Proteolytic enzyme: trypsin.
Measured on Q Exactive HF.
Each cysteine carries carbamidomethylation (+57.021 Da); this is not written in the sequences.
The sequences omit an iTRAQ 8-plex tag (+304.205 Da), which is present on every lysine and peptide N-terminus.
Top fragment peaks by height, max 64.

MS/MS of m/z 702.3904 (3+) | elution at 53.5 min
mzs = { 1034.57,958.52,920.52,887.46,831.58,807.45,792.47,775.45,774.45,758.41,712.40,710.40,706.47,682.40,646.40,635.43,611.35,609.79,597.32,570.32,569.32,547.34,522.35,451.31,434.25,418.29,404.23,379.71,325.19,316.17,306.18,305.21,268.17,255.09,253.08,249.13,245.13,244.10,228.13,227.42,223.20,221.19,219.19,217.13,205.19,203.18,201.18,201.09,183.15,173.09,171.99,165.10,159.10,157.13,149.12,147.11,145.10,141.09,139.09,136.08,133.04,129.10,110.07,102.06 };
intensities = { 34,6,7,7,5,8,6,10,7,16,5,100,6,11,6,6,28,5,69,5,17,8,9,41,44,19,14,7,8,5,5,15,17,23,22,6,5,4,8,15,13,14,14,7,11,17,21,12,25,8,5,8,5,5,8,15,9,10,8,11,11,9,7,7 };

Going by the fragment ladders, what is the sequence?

For the precursor at m/z 702.3904 in charge state 3+, the neutral mass is 2104.149 Da.

From a start of water plus a proton (19.018), the y ions read from the C-terminal end:
y1 451.31: +432.29 = K(+304.21)
y2 611.35: +160.04 = C(+57.02)
y3 758.41: +147.06 = F
y4 887.46: +129.05 = E
y5 958.52: +71.06 = A
From the final y ion to the whole peptide (MH+): 1146.64 = a gap, left open

b series, read from the N-terminus, starting from a proton (1.007):
b1 434.25: +433.24 = E with the terminal +304.21
b2 597.32: +163.07 = Y
b3 710.40: +113.08 = L/I
b4 807.45: +97.05 = P
b 1034.57: +227.12 = possibly A + R, or L/I + N, or Q + V (order not shown)

The complement of y 958.52 lies 113.07 from b 1034.57: L/I

These steps get as far as EYLP(227.12 Da)LAEFCK, leaving the gaps open. Any L could be I.

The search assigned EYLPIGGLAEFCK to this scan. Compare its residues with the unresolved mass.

227.12 = IGG (calculated 227.127)
Total: 2104.149 Da calculated, 2104.149 Da from the precursor.

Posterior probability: 0.99
Fragment ions: 102.06 (immonium E), 133.04 (immonium C(cam)), 136.08 (immonium Y), 173.09 (internal-AE-CO), 201.09 (internal-AE), 228.13 (internal-IGG), 268.17 (internal-PIG), 305.21 (intact tag), 306.18 (y2 2+), 325.19 (internal-PIGG), 379.71 (y3 2+), 434.25 (b1), 451.31 (y1), 569.32 (a2), 597.32 (b2), 611.35 (y2), 682.40 (a3), 710.40 (b3), 758.41 (y3), 807.45 (b4), 887.46 (y4), 958.52 (y5), 1034.57 (b7)